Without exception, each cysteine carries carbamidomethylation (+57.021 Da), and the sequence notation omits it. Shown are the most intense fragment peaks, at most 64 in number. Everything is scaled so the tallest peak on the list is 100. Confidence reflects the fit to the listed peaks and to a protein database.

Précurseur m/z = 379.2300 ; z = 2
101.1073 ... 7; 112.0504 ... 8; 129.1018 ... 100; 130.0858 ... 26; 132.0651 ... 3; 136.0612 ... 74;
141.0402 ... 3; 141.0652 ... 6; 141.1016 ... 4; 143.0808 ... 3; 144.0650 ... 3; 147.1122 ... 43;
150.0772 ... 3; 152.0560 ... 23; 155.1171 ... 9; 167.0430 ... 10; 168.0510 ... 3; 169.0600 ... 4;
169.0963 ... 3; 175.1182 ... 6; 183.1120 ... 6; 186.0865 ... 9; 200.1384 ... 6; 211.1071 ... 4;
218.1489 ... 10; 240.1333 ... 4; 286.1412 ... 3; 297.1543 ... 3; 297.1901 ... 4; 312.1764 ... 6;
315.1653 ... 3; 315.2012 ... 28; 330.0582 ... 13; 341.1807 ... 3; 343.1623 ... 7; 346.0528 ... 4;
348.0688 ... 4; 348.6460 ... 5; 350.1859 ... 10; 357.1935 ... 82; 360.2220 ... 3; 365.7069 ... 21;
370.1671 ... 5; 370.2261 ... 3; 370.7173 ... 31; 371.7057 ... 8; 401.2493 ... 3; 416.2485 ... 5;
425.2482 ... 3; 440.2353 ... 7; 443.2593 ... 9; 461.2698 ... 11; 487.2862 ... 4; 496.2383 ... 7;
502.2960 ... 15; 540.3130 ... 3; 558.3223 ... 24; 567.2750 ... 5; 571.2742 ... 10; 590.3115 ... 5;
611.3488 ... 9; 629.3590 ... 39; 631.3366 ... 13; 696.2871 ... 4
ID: KAAATPAK 0.90
PTMs: none; Precursor mass error: -5.2 ppm; Matched intensity: 45%; Bonds covered: 7 of 7; Order not fixed by the main ion series: none
Fragment annotation:
101.1073 ... 7 [a1]; 112.0504 ... 8 [?]; 129.1018 ... 100 [y1-H2O]; 130.0858 ... 26 [y1-NH3]; 132.0651 ... 3 [?]; 136.0612 ... 74 [?];
141.0402 ... 3 [?]; 141.0652 ... 6 [?]; 141.1016 ... 4 [?]; 143.0808 ... 3 [?]; 144.0650 ... 3 [?]; 147.1122 ... 43 [y1];
150.0772 ... 3 [?]; 152.0560 ... 23 [?]; 155.1171 ... 9 [?]; 167.0430 ... 10 [?]; 168.0510 ... 3 [?]; 169.0600 ... 4 [?];
169.0963 ... 3 [?]; 175.1182 ... 6 [?]; 183.1120 ... 6 [b2-NH3]; 186.0865 ... 9 [?]; 200.1384 ... 6 [b2]; 211.1071 ... 4 [?];
218.1489 ... 10 [y2]; 240.1333 ... 4 [?]; 286.1412 ... 3 [?]; 297.1543 ... 3 [?]; 297.1901 ... 4 [y3-H2O]; 312.1764 ... 6 [?];
315.1653 ... 3 [internal AAAT]; 315.2012 ... 28 [y3]; 330.0582 ... 13 [?]; 341.1807 ... 3 [internal AATP]; 343.1623 ... 7 [?]; 346.0528 ... 4 [?];
348.0688 ... 4 [?]; 348.6460 ... 5 [?]; 350.1859 ... 10 [?]; 357.1935 ... 82 [?]; 360.2220 ... 3 [?]; 365.7069 ... 21 [?];
370.1671 ... 5 [?]; 370.2261 ... 3 [precursor-H2O 2+]; 370.7173 ... 31 [precursor-NH3 2+]; 371.7057 ... 8 [?]; 401.2493 ... 3 [?]; 416.2485 ... 5 [y4];
425.2482 ... 3 [b5-H2O]; 440.2353 ... 7 [?]; 443.2593 ... 9 [b5]; 461.2698 ... 11 [?]; 487.2862 ... 4 [y5]; 496.2383 ... 7 [?];
502.2960 ... 15 [?]; 540.3130 ... 3 [b6]; 558.3223 ... 24 [y6]; 567.2750 ... 5 [?]; 571.2742 ... 10 [?]; 590.3115 ... 5 [?];
611.3488 ... 9 [b7]; 629.3590 ... 39 [y7]; 631.3366 ... 13 [?]; 696.2871 ... 4 [?]

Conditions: The sample under study is from Homo sapiens. The study develops serial RNA interactome capture (serIC), repeated oligo-dT purification of UV-crosslinked poly(A) RNA-protein complexes, and applies it to nuclei of proliferating K562 cells to define the nuclear RNA-binding proteome. UV-crosslinked samples are compared with non-crosslinked controls across several replicate experiments. Whole proteomes of nuclear and cytoplasmic fractions are also measured for protein abundance. Sample details: strain: K562; material: nuclei; treatment: UV crosslinking; dose: 0.4 J/cm2 UVC; extract: serial poly(A) RNA interactome capture; method: nanoLC-MS/MS Q Exactive Plus, data-dependent; fraction: unfractionated. Fragmentation | HCD.